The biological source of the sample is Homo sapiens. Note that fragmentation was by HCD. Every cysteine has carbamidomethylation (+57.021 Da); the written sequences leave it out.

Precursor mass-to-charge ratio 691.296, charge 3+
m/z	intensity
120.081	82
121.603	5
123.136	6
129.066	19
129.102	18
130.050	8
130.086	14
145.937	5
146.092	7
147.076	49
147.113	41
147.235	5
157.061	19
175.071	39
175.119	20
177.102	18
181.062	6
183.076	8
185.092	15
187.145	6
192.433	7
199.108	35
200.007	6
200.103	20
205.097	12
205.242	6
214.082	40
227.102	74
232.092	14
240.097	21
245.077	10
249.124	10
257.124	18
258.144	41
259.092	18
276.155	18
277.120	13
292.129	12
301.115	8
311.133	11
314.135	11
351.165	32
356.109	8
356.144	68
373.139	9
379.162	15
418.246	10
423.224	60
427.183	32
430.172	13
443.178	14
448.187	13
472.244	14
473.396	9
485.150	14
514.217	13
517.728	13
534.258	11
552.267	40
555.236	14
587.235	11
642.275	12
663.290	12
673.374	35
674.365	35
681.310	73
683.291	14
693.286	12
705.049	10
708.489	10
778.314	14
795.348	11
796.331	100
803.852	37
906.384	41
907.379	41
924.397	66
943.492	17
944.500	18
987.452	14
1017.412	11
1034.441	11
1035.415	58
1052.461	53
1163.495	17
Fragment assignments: y1 +K (147.11), y2 +E (276.16), y3 +F (423.22), y4 +E (552.27), y5 +E (681.31), y6 +D (796.33), y7 +Q (924.40), y8 +Q (1052.46), y13(2+) (803.85), b2 +SS (175.07), b3 +G (232.09), b4 +F (379.16), y1-18 (129.10), y1-17 (130.09), y2-18 (258.14), y4-18 (534.26), y7-18 (906.38), y7-17 (907.38), y8-18 (1034.44), y8-17 (1035.42), y8-18(2+) (517.73), y9-17 (1163.50), b2-18 (157.06), b3-18 (214.08), b5-18 (448.19), a2 (147.08), a4 (351.17), int. GF-28 (177.10), int. SP (185.09), int. PE-28 (199.11), int. AQ (200.10), int. GF (205.10), int. PE (227.10), int. DE (245.08), int. EF-28 (249.12), int. QQ (257.12), int. EE (259.09), int. EF (277.12), int. SGF (292.13), int. SPE (314.14), int. PEE (356.14), int. PEEA (427.18), int. SPEE (443.18), imm F (120.08)
Candidate sequences:
#1 SSGFSPEEAQQQDEEFEK	near certain, 99%
Modifications: none
Elemental formula: C87H126N22O37
Calculated mass: 2070.8654 Da
Intensity explained: 74%
Backbone bonds with an ion: 12 of 17
Protein match: 182 kDa tankyrase-1-binding protein (TNKS1BP1, Q9C0C2)
Residues: 983-1000
Neutral mass: 2070.866 Da
Stretches of unproven order: P6-Q10